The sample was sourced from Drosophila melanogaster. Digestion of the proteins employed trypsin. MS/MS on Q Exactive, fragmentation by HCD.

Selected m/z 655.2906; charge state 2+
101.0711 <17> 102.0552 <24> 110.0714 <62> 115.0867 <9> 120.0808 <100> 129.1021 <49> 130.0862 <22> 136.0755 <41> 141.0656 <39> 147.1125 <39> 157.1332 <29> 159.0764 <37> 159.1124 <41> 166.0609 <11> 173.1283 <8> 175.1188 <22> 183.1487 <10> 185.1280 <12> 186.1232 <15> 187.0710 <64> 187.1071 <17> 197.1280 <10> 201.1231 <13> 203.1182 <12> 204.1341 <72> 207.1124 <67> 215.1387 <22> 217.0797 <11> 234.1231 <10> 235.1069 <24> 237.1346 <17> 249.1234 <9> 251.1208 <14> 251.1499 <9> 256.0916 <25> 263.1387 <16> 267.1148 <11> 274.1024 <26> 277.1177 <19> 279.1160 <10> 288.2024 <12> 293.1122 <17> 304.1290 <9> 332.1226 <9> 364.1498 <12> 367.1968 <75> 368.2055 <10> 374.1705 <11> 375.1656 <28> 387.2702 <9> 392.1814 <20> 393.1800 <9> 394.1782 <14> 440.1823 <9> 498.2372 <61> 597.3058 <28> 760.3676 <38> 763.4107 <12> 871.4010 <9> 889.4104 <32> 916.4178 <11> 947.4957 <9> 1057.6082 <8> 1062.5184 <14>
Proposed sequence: ADSFEYVMYGK
Chance of being right: 99%
PTMs: none | Elemental formula: C60H84N12O19S | Share of listed intensity explained: 65% | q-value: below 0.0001 | From protein: DNA-directed RNA polymerases I, II, and III subunit RPABC3 (Polr2H, Q9VNZ3) | Protein positions: 85-95 | Neutral mass: 1308.567 Da | Order not fixed by the main ion series: A1-D2
Matched peaks: 102.06 -> immonium E, 120.08 -> immonium F, 129.10 -> y1-18, 130.09 -> y1-17, 136.08 -> immonium Y, 147.11 -> y1, 159.08 -> a2, 186.12 -> y2-18, 187.07 -> b2, 187.11 -> y2-17, 204.13 -> y2, 207.11 -> int(SF-28), 235.11 -> int(SF), 249.12 -> int(FE-28), 256.09 -> b3-18, 263.14 -> int(YV), 274.10 -> b3, 277.12 -> int(FE), 293.11 -> int(EY), 364.15 -> int(SFE), 367.20 -> y3, 374.17 -> int(EYV-18), 392.18 -> int(EYV), 394.18 -> int(YVM), 440.18 -> int(FEY), 498.24 -> y4, 597.31 -> y5, 760.37 -> y6, 871.40 -> y7-18, 889.41 -> y7